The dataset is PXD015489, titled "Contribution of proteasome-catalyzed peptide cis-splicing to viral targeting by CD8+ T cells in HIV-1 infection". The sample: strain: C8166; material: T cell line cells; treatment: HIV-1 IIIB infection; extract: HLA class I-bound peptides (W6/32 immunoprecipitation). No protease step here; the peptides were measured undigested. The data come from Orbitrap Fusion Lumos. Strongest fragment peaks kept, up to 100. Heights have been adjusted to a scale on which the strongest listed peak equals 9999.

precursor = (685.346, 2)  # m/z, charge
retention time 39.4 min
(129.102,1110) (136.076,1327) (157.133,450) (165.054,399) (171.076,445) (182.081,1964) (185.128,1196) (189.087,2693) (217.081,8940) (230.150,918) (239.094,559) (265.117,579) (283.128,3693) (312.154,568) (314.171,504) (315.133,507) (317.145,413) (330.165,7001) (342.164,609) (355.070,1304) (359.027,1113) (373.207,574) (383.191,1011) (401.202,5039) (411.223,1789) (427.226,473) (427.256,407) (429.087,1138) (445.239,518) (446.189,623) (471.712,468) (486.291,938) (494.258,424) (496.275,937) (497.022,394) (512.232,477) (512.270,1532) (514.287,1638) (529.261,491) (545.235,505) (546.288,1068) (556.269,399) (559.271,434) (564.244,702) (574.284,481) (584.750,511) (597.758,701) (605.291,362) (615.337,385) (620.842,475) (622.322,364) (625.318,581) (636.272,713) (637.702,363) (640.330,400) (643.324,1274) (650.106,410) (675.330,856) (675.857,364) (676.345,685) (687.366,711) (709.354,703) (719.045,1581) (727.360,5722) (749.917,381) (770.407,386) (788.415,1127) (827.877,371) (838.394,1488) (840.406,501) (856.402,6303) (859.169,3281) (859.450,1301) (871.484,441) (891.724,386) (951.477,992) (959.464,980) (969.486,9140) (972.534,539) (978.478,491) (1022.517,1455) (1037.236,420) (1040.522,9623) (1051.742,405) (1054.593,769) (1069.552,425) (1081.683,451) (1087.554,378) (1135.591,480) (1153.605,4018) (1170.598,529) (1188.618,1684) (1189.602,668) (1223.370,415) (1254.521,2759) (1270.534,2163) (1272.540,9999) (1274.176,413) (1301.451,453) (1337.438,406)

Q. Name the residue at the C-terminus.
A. Y = tyrosine.

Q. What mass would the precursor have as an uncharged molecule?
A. Result 1368.677 Da; calc: (m/z − 1.00728) × 2.

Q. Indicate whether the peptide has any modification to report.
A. No, none.

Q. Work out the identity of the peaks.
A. 136.076 [Y immonium] | 157.133 [LA-CO internal] | 182.081 [y1] | 185.128 [LA internal] | 189.087 [a2] | 217.081 [b2] | 230.150 [TK internal] | 265.117 [y2-H2O] | 283.128 [y2] | 312.154 [b3-H2O] | 314.171 [ELA internal] | 317.145 [SQT internal] | 330.165 [b3] | 373.207 [a4] | 383.191 [b4-H2O] | 401.202 [b4] | 411.223 [y3] | 427.256 [ELAL internal] | 445.239 [SQTK internal] | 446.189 [ESQT internal] | 486.291 [a5] | 494.258 [y4-H2O] | 496.275 [b5-H2O] | 512.270 [y4] | 514.287 [b5] | 615.337 [a6] | 622.322 [y5-H2O] | 625.318 [b6-H2O] | 640.330 [y5] | 643.324 [b6] | 676.345 [p-H2O 2+] | 709.354 [y6-H2O] | 727.360 [y6] | 838.394 [y7-H2O] | 840.406 [b8-H2O] | 856.402 [y7] | 951.477 [y8-H2O] | 959.464 [b9] | 969.486 [y8] | 1022.517 [y9-H2O] | 1040.522 [y9] | 1069.552 [b10-H2O] | 1087.554 [b10] | 1135.591 [y10-H2O] | 1153.605 [y10] | 1170.598 [b11-H2O] | 1188.618 [b11]

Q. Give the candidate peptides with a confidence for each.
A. SELALESQTKTY, probability 0.99

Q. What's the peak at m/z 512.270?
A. m/z 512.270 is labelled y4, which refers to the last 4 residues (TKTY), charge 1+.